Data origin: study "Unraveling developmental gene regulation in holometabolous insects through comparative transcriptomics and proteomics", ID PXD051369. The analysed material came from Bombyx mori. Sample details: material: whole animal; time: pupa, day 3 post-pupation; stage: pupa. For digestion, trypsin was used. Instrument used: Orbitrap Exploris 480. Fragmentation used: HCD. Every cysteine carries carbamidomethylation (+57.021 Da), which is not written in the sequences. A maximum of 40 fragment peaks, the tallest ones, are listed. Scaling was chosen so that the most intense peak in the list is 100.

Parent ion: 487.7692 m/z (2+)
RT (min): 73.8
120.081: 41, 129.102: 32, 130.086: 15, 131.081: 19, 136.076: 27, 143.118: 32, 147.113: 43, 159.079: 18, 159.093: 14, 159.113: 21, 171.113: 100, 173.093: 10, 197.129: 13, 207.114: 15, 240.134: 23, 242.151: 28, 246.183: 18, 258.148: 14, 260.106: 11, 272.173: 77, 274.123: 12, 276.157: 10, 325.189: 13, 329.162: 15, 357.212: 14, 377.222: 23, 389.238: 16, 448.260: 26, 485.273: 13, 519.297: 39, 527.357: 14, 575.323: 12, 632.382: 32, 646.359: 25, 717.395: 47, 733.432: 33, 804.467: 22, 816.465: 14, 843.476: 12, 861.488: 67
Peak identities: 129.102 -> y1-H2O | 130.086 -> y1-NH3 | 131.081 -> a2 | 147.113 -> y1 | 159.079 -> b2 | 159.093 -> Imm-W | 240.134 -> b3-H2O | 258.148 -> b3 | 276.157 -> y2 | 329.162 -> internal AAW | 389.238 -> y3 | 575.323 -> y4 | 646.359 -> y5 | 717.395 -> y6 | 816.465 -> y7
Plausible peptides:
1) ASVAAWLEK 0.99
Mods: none
Elemental formula: C45H71N11O13
Monoisotopic mass: 973.5233 Da
Precursor error: +0.6 ppm
Intensity explained: 31%
Backbone bonds with an ion: 7 of 8
Protein match: Aminopeptidase (101744117, A0A8R1WJ70)
Protein's organism: Bombyx mori
Neutral mass: 973.524 Da
Probable co-eluting peptide: LGATLAAMVK [z=2] - 171.113 -> b2 | 242.151 -> b3 | 246.183 -> y2 | 377.222 -> y3 | 448.260 -> y4 | 519.297 -> y5 | 632.382 -> y6 | 733.432 -> y7 | 804.467 -> y8 | 861.488 -> y9